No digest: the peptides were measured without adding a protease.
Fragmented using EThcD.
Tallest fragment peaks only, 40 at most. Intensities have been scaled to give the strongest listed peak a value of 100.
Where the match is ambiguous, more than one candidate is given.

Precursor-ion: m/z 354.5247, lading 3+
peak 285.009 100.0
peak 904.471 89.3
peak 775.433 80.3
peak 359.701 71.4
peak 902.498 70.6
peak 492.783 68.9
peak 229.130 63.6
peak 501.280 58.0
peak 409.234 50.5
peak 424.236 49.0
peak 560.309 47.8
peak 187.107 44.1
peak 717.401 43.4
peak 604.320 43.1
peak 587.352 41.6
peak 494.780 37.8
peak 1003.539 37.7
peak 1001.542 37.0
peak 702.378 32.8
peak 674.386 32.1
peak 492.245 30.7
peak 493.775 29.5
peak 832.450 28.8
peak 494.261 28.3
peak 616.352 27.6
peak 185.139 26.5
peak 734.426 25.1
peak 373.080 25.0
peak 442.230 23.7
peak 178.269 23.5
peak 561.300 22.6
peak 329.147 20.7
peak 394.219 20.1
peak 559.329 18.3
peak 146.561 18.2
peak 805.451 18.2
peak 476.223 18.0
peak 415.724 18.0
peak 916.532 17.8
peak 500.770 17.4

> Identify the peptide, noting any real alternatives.
DVNIKSTER
Probability: 99%

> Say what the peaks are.
187.107 [a2], 329.147 [b3], 415.724 [y7-NH3++], 424.236 [y7++], 442.230 [b4], 476.223 [z4], 492.245 [y4], 587.352 [c5], 604.320 [z5], 674.386 [c6], 717.401 [z6], 775.433 [c7], 832.450 [z7+H], 904.471 [c8]